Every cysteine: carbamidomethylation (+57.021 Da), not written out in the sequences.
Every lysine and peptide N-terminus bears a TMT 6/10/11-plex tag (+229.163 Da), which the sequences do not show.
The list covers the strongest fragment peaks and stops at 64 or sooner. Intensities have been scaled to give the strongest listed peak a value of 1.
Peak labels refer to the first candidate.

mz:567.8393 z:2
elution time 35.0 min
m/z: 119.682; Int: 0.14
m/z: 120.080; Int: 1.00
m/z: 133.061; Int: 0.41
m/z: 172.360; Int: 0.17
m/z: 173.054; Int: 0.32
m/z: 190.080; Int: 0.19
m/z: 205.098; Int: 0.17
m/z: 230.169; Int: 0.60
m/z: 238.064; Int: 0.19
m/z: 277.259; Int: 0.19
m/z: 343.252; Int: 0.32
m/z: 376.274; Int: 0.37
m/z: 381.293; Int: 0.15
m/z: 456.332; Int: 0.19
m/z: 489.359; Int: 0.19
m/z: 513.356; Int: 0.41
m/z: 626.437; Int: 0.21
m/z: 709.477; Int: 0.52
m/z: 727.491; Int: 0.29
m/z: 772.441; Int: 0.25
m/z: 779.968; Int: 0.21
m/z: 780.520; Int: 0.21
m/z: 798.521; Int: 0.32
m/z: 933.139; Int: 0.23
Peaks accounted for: 120.08 [imm(F)] | 133.06 [y1] | 173.05 [y2-NH3] | 190.08 [y2] | 205.10 [internal FG] | 230.17 [intact tag] | 343.25 [b1] | 456.33 [b2] | 513.36 [b3] | 626.44 [b4] | 709.48 [b5-H2O] | 727.49 [b5] | 780.52 [b6-H2O] | 798.52 [b6]
Best hit: LLGLTAFGN (confidence 99%)
Monoisotopic mass: 1133.6647 Da
Error: -0.6 ppm
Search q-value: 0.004
Taxon: Gallus gallus
Measured neutral mass: 1133.664 Da
Peptide ends: one end was not made by the enzyme
Order taken from the database: none

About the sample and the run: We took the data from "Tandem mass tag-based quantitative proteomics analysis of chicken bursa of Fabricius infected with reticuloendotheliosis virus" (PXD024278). The biological source of the sample is Gallus gallus. Bursa ground in liquid nitrogen, TCA/acetone precipitation, SDS lysis, trypsin digestion, TMT labelling and pooling, high-pH reversed-phase fractionation into 6 fractions; nanoLC (EASY-nLC 1000) Q Exactive Plus DDA. Sample conditions: strain: specific-pathogen-free chicken; material: bursa of Fabricius; fraction: 5. The peptides result from digestion with trypsin. Which instrument and fragmentation? Q Exactive Plus and HCD.